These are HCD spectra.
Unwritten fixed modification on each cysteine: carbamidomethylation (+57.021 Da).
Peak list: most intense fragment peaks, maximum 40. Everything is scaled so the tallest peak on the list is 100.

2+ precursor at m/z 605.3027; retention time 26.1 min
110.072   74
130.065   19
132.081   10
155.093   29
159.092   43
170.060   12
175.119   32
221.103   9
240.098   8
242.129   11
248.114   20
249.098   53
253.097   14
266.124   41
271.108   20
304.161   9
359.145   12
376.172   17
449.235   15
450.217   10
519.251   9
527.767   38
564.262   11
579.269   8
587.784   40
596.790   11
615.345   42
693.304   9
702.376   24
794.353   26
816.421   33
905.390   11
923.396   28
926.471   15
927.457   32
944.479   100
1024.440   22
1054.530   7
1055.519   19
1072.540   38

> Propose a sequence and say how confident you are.
#1 HQQNSPTLER: 99%

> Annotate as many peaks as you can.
{"y1": 175.119, "y2": 304.161, "y5": 615.345, "y6": 702.376, "y7": 816.421, "y8": 944.479, "y9": 1072.540, "b2": 266.124, "y8-H2O": 926.471, "y8-NH3": 927.457, "y9-H2O": 1054.530, "y9-NH3": 1055.519, "y9-H2O²⁺": 527.767, "b2-H2O": 248.114, "b2-NH3": 249.098, "b3-H2O": 376.172, "p-NH3²⁺": 596.790, "immonium H": 110.072}

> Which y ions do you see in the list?
y1, y2, y5, y6, y7, y8 and y9.